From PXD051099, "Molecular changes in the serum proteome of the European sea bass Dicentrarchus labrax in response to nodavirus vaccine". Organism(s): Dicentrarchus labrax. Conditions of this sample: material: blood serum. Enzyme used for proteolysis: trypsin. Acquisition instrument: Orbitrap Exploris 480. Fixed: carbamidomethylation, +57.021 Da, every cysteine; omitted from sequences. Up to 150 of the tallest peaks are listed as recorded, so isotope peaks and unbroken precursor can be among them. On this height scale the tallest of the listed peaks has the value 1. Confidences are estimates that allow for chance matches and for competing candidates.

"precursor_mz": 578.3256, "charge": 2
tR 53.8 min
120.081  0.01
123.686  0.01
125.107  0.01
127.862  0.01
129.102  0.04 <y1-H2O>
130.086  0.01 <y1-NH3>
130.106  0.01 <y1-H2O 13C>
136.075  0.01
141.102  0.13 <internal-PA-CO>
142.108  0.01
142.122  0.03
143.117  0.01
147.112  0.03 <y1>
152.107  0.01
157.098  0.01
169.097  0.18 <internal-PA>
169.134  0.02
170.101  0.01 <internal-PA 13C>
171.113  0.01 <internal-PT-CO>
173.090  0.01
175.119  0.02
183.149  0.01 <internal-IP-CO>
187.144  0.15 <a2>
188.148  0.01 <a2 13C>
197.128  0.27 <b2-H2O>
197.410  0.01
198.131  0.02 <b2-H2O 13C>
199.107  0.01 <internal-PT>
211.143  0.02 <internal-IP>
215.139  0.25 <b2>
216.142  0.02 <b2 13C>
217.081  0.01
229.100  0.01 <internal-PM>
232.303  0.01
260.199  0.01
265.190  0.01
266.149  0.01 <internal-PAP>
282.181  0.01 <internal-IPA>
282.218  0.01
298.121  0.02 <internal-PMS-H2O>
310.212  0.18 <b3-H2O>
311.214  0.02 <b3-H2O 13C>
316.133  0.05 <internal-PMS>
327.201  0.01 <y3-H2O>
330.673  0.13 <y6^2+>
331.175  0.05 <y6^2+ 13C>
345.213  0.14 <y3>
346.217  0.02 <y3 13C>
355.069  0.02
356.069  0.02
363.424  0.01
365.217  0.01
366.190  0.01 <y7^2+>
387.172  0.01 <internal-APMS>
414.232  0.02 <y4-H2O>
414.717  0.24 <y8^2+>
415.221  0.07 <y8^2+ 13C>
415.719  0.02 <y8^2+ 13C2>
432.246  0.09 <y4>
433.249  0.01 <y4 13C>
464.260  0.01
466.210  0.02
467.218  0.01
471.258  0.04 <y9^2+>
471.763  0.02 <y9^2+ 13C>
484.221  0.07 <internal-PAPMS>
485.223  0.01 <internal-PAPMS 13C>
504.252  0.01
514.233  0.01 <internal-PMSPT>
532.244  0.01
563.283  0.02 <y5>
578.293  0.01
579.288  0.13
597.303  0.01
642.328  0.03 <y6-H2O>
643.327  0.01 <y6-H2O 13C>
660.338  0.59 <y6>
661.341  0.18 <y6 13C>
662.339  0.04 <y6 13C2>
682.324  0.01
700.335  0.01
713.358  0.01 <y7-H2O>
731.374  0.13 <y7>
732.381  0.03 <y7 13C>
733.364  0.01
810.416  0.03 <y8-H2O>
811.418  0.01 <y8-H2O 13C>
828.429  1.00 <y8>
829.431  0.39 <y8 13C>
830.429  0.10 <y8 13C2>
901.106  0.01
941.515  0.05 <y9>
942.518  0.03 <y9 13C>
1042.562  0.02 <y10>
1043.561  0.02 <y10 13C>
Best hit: LTIPAPMSPTK [99%]
Mods: none
Monoisotopic mass: 1154.6369 Da
Explained intensity: 91%
Bonds covered: 9 of 10